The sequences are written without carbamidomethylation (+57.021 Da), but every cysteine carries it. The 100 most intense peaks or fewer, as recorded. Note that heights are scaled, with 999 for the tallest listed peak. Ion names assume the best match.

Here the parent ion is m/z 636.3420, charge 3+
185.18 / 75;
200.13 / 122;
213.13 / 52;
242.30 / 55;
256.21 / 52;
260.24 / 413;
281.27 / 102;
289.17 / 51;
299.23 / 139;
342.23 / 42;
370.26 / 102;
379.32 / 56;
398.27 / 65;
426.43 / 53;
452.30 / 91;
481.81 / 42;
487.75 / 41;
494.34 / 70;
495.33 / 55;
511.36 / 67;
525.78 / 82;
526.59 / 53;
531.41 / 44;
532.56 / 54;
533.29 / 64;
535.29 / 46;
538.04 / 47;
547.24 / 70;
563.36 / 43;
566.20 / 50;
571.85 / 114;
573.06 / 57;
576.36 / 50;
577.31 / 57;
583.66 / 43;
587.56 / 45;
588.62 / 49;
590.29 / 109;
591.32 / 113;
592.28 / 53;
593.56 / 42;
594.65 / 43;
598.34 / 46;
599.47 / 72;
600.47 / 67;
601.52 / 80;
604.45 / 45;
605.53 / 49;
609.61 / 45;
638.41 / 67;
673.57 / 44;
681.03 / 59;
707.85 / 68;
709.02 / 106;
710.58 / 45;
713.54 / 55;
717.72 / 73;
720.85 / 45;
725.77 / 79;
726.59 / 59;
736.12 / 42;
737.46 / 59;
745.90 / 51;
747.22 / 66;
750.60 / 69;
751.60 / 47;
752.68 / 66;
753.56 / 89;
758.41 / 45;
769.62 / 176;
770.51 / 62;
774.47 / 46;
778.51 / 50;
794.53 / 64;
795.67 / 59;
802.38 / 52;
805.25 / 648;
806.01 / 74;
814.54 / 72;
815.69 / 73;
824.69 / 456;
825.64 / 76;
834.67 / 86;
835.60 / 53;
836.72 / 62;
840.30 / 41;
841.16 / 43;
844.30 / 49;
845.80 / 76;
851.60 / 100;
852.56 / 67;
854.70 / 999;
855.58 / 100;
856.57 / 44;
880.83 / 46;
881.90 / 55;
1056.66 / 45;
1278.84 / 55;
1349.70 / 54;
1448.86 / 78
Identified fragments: y2 +LK at 260.24, y6 at 794.53, y7 +G at 851.60, y13^2 at 769.62, y14^2 +A at 805.25, y15^2 +V at 854.70, b2 +AK at 200.13, b3 +V at 299.23, b4 +A at 370.26, b8 at 814.54, b10 +LE at 1056.66, b15^2 at 824.69, b3-H2O at 281.27, y7 iso1 at 852.56
Assignment: AKVASLEDLEGYKQDLK (confidence 99%)
Calculated monoisotopic mass: 1906.0048 Da
Share of listed intensity explained: 40%
Cleavages seen: 7 of 16
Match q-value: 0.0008
Order taken from the database: A1-K2, S5-D8, L9-E10, Y12-D15, L16-K17

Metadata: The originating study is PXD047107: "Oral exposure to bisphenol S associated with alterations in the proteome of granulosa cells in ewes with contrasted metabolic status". The sample analysed here came from Ovis aries. Experimental condition: strain: Ile-de-France; material: granulosa cells from preovulatory follicles; fraction: gel band 2. Enzyme: trypsin. Spectrometer: LTQ Orbitrap Velos. The fragment scans are low resolution (about ±0.5 m/z).